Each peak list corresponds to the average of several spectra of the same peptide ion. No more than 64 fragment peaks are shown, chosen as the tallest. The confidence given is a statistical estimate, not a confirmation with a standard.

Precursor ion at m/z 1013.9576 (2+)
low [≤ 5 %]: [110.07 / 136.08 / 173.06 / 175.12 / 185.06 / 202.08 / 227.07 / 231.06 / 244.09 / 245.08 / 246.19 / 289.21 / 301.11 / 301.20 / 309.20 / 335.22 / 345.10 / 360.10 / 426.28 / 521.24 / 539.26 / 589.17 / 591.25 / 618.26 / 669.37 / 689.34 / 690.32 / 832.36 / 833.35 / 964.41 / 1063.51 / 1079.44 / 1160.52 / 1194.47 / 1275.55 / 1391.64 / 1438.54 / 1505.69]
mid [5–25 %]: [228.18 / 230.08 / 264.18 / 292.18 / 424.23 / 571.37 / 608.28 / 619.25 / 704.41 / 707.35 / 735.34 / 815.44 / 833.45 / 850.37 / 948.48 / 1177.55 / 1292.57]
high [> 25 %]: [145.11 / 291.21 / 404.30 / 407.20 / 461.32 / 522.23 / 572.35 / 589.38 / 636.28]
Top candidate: [+144.1021]-FDDNVDNDDEDQGLK[+144.1021]
Reliability: secure
PTMs: an iTRAQ 4-plex tag on the N-terminus and an iTRAQ 4-plex tag on K15
Matched intensity: 92%
Bonds covered: 14 of 14
Ion assignments: y1 at 291.21, y2 at 404.30, y3 at 461.32, y4 at 589.38, y5 at 704.41, y6 at 833.45, y7 at 948.48, y8 at 1063.51, y9 at 1177.55, y10 at 1292.57, y11 at 1391.64, y12 at 1505.69, b1 at 292.18, b2 at 407.20, b3 at 522.23, b4 at 636.28, b5 at 735.34, b6 at 850.37, b7 at 964.41, b8 at 1079.44, b9 at 1194.47, b11 at 1438.54, y4-H2O at 571.37, y4-NH3 at 572.35, y6-H2O at 815.44, y9-NH3 at 1160.52, y10-NH3 at 1275.55, b4-H2O at 618.26, b4-NH3 at 619.25, b6-H2O at 832.36, b6-NH3 at 833.35, a1 at 264.18, a4 at 608.28, a5 at 707.35, internal-DN-CO at 202.08, internal-DE-H2O at 227.07, internal-DN at 230.08, internal-DD at 231.06, internal-DQ at 244.09, internal-DE at 245.08, internal-DQG at 301.11, internal-DDN at 345.10, internal-DDE at 360.10, intact tag at 145.11

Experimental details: Origin (species): Plasmodium falciparum. Fragmentation by HCD.